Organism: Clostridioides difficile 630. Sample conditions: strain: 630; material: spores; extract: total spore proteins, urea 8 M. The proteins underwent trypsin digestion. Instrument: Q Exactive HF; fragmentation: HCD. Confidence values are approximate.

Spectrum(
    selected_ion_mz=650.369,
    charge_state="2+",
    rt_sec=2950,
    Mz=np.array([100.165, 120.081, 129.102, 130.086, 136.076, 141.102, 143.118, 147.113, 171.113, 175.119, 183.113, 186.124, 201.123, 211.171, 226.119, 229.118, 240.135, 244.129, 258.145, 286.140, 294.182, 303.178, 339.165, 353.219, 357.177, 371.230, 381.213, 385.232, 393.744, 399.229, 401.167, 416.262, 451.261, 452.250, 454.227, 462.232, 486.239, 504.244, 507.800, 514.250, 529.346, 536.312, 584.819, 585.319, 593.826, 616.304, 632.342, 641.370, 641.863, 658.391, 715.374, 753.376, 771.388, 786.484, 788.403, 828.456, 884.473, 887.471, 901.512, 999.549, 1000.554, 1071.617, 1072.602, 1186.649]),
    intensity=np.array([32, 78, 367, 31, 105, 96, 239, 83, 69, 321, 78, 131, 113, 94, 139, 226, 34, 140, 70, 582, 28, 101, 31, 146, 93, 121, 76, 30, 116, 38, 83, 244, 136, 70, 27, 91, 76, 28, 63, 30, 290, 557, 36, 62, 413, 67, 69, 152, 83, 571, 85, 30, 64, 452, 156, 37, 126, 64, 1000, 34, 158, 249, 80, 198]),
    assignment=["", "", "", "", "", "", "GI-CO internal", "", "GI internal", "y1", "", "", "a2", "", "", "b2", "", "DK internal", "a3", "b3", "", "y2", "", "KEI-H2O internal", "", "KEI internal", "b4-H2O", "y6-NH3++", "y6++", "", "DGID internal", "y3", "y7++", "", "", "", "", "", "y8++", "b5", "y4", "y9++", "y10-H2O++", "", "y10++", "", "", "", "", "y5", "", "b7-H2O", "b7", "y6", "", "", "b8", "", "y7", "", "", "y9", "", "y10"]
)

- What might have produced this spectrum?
  IDGIDKEILQR (99%)

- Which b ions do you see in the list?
  b2, b3, b5, b7 and b8.

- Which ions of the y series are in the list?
  y1, y2, y3, y4, y5, y6, y7, y8, y9 and y10.